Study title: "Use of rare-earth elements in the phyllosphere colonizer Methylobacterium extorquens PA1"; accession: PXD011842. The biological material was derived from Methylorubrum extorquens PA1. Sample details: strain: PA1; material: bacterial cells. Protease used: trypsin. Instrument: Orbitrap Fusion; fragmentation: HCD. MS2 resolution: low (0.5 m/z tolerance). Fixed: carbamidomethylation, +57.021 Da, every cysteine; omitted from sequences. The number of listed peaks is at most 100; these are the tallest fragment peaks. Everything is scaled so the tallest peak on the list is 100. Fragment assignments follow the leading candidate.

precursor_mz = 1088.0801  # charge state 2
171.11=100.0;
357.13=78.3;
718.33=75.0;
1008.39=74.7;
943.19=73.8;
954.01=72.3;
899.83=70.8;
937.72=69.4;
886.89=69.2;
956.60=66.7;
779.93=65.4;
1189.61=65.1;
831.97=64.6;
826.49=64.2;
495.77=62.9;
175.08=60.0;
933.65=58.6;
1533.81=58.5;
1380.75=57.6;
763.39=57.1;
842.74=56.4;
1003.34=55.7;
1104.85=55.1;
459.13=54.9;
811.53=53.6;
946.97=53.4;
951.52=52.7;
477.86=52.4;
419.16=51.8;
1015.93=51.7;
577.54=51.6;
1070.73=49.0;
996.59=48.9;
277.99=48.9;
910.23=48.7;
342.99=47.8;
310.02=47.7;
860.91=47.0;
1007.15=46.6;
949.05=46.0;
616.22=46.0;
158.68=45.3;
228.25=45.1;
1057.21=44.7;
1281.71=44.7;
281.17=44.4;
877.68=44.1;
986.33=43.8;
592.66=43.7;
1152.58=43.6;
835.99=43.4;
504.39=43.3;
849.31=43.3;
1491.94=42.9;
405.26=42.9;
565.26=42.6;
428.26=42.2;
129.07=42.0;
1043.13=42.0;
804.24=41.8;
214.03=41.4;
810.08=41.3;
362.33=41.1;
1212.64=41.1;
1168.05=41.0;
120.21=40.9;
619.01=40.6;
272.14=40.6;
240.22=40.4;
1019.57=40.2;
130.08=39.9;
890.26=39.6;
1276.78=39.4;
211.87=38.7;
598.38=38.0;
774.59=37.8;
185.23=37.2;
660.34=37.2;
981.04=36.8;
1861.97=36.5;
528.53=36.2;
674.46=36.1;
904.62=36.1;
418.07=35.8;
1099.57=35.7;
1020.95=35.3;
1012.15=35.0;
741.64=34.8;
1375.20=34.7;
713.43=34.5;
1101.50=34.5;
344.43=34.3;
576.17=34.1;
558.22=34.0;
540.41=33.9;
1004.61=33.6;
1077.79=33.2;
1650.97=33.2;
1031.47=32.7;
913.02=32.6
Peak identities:
175.08  y1
419.16  y3
718.33  y6
171.11  b2
357.13  b4
428.26  b5
616.22  b7
Peptide call: AVVSAMGVDLDAISKGELLMR (90%)
Modified residues: none | Elemental formula: C93H163N25O30S2 | Observed mass: 2174.146 Da | Residues the ladder does not order: A1-V2, V3-S4, M6-G7, V8-K15, G16-L18, L19-M20